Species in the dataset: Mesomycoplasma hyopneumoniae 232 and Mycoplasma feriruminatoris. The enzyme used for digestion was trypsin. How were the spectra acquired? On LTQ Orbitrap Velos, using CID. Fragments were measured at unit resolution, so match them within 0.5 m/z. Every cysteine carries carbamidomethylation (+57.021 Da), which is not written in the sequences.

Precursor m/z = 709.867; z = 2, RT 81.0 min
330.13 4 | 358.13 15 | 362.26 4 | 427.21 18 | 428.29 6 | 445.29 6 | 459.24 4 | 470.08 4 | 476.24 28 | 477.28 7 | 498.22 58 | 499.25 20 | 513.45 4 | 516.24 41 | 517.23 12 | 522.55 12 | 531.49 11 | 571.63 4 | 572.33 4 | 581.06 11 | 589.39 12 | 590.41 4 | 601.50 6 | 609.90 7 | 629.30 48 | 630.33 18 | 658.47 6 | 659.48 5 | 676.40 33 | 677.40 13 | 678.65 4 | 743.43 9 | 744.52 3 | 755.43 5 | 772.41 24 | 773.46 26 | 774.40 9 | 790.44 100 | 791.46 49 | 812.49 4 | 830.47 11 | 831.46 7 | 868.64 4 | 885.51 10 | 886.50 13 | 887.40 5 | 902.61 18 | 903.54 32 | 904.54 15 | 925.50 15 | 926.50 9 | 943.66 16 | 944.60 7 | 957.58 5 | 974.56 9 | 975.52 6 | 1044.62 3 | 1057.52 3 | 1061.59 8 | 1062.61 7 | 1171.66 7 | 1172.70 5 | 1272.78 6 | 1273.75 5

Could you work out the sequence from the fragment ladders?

Precursor m/z 709.867 at 2+ works out to 1417.719 Da neutral mass.

y series, read from the C-terminus, starting from water plus a proton (19.018):
y? 362.26: +343.24 = an unread stretch
y? 476.24: +113.98 = N
y? 589.39: +113.15 = L/I
y? 676.40: +87.01 = S
y? 790.44: +114.04 = N
y? 903.54: +113.10 = L/I
y? 974.56: +71.02 = A
y? 1061.59: +87.03 = S
From: last y ion; to: whole peptide (MH+); difference: 357.14 = an unread stretch

Start at 1.007 (a proton) and follow the b series from the N-terminus:
b? 358.13: +357.12 = an unread stretch
b? 445.29: +87.16 = S
b? 516.24: +70.95 = A
b? 629.30: +113.06 = L/I
b? 743.43: +114.13 = N
b? 830.47: +87.04 = S
b? 943.66: +113.19 = L/I
b? 1057.52: +113.86 = N
b? 1171.66: +114.14 = N
b? 1272.78: +101.12 = T
Mass difference, last b ion to MH+ minus H2O: 127.94 = K/Q

So far the sequence reads [gap 357.12]SALNSLNNT(K/Q), with masses in place of the unread parts. L stands for leucine or isoleucine, which have the same mass.

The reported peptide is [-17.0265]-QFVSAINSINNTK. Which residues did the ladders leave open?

- [-17.0265]-QFV: calculated 357.169, observed 357.12
Total: 1417.720 Da calculated, 1417.719 Da from the precursor.

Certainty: 99%
Assigned peaks: {"362.26": "y3", "476.24": "y4", "589.39": "y5", "676.40": "y6", "790.44": "y7", "903.54": "y8", "974.56": "y9", "1061.59": "y10", "531.49": "y10^2", "581.06": "y11^2", "358.13": "b3", "445.29": "b4", "516.24": "b5", "629.30": "b6", "743.43": "b7", "830.47": "b8", "943.66": "b9", "1057.52": "b10", "1171.66": "b11", "1272.78": "b12", "459.24": "y4-NH3", "572.33": "y5-NH3", "658.47": "y6-H2O", "772.41": "y7-H2O", "773.46": "y7-NH3", "885.51": "y8-H2O", "886.50": "y8-NH3", "957.58": "y9-NH3", "1044.62": "y10-NH3", "522.55": "y10-H2O^2", "427.21": "b4-H2O", "498.22": "b5-H2O", "812.49": "b8-H2O", "925.50": "b9-H2O", "330.13": "a3", "477.28": "y4 iso1", "517.23": "b5 iso1", "590.41": "y5 iso1", "630.33": "b6 iso1", "677.40": "y6 iso1", "744.52": "b7 iso1", "774.40": "y7-NH3 iso1", "791.46": "y7 iso1", "831.46": "b8 iso1", "887.40": "y8-NH3 iso1", "904.54": "y8 iso1", "944.60": "b9 iso1", "975.52": "y9 iso1", "1172.70": "b11 iso1", "1273.75": "b12 iso1"}